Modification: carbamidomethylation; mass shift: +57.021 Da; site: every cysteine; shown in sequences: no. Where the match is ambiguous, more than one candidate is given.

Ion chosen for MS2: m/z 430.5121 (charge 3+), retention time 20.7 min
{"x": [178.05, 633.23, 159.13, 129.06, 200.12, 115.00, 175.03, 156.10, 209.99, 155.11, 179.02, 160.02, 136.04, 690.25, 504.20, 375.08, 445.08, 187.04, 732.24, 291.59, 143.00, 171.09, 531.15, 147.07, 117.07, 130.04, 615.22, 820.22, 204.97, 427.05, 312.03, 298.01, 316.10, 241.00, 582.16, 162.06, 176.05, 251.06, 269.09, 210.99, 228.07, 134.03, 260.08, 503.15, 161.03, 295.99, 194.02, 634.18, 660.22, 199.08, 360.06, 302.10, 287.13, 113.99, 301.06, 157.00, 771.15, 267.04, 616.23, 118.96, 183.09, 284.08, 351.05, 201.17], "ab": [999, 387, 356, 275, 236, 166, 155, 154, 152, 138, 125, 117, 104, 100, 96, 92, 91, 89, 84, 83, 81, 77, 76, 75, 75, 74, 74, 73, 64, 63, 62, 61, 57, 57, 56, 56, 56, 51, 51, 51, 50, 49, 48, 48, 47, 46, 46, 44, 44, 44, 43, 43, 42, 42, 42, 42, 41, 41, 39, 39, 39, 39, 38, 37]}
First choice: KSVDDYHECH
Conf.: more likely than not
Other contenders: nothing close
Neutral mass: 1288.514 Da
Annotation:
  156.10 y1
  316.10 y2
  445.08 y3
  582.16 y4
  291.59 y4^2
  690.25 b6-H2O
  136.04 immonium Y

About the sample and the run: Digestion was done with trypsin. Note that fragmentation was by HCD. Fragment masses are of low resolution, good to about 0.5 m/z.